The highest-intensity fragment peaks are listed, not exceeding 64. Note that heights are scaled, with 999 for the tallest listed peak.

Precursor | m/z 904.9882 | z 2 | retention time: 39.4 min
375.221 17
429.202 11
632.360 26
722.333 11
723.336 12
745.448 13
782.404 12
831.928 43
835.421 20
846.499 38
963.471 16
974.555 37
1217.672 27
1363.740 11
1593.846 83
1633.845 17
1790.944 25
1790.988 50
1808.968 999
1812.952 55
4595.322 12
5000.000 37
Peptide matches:
* SKTEFEIQTLKEEVK, probability 0.99
Modifications: none | Calculated mass: 1807.9567 Da | Error: +2.8 ppm | Share of listed intensity explained: 85% | Bonds covered: 10 of 14 | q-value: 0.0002 | Neutral mass: 1807.962 Da
Assigned peaks: 375.221 = y3, 429.202 = b4-17, 632.360 = y5, 722.333 = b6, 745.448 = y6, 782.404 = b13^2+, 831.928 = b14^2+, 835.421 = b7, 846.499 = y7, 963.471 = b8, 974.555 = y8, 1363.740 = y11, 1593.846 = y13, 1808.968 = p

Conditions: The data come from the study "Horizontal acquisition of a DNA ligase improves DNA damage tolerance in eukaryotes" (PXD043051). Sample organism: Adineta vaga. For digestion, trypsin was used. Instrument: timsTOF Pro.